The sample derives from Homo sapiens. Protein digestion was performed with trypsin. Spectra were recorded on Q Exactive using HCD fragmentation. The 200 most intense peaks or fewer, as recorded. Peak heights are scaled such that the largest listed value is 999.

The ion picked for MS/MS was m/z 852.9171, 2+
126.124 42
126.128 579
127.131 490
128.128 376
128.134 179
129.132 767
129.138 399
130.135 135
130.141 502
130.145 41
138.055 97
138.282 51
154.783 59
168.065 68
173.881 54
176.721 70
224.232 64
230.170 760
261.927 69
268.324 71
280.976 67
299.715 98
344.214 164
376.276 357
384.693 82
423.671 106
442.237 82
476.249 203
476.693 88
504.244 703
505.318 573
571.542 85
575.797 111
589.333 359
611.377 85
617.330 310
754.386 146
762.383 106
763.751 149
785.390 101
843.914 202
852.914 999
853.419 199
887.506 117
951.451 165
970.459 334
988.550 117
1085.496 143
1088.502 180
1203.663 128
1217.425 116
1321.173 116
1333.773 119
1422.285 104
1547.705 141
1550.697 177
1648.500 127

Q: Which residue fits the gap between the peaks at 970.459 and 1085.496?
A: It works out to 115.037, which fits aspartate (D) (residue mass 115.027).

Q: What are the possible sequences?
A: [TMT6plex]-NC[Carbamidomethyl]IHTDDDEK[TMT6plex], 99%

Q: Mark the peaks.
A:
| m/z | ion |
|---|---|
| 126.12 | tag reporter |
| 126.13 | tag reporter |
| 127.13 | tag reporter |
| 128.13 | tag reporter |
| 128.13 | tag reporter |
| 129.13 | tag reporter |
| 129.14 | tag reporter |
| 130.14 | tag reporter |
| 130.14 | tag reporter |
| 130.15 | tag reporter |
| 230.17 | whole tag |
| 344.21 | b1 |
| 376.28 | y1 |
| 476.25 | a2 |
| 504.24 | b2 |
| 505.32 | y2 |
| 589.33 | a3 |
| 617.33 | b3 |
| 754.39 | b4 |
| 843.91 | precursor-H2O^2+ |
| 852.91 | precursor^2+ |
| 853.42 | precursor^2+ isotope |
| 951.45 | y6 |
| 970.46 | b6 |
| 1085.50 | b7 |
| 1088.50 | y7 |

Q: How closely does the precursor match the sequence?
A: Since the calculated m/z is 852.9168, the error works out to +0.4 ppm.

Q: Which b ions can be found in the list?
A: b1, b2, b3, b4, b6 and b7.

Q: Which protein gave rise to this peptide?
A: Sulfide:quinone oxidoreductase, mitochondrial (SQOR, Q9Y6N5), residues 126 to 135.